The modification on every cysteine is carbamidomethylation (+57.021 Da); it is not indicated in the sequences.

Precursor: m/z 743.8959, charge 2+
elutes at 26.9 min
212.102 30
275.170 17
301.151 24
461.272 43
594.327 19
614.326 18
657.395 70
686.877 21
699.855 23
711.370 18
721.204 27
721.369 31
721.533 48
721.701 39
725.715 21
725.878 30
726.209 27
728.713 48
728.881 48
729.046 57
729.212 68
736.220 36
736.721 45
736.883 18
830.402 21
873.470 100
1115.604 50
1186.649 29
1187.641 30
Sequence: ASAAAK(+114.04)SEPVSVQK (strong)
Calculated mass: 1485.7787 Da
Explained intensity: 38%
Bonds covered: 6 of 13
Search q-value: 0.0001
From protein: PDZ and LIM domain protein 5 (Pdlim5, Q8CI51)
Taxon: Mus musculus
Precursor neutral mass: 1485.777 Da
Matched peaks: 212.102: b3-18, 275.170: y2, 301.151: b4, 461.272: y4, 614.326: b6, 657.395: y6, 830.402: b8, 873.470: y8, 1115.604: y9, 1186.649: y10

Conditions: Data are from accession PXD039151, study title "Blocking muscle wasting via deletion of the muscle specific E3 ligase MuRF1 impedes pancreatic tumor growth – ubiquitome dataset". The sample was taken from Mus musculus. Tibialis anterior muscles pooled per group (3-6 mice), proteins extracted and trypsin digested, diGly (K-ε-GG) peptides enriched with the PTMScan Ubiquitin Remnant Motif kit, LC-MS/MS on Orbitrap Fusion Lumos. Experimental condition: material: tibialis anterior muscle (pooled); extract: diGly (K-ε-GG) ubiquitin remnant peptide enrichment. Proteins were subjected to digestion with trypsin. Spectra were acquired by HCD fragmentation; the instrument was Orbitrap Fusion Lumos.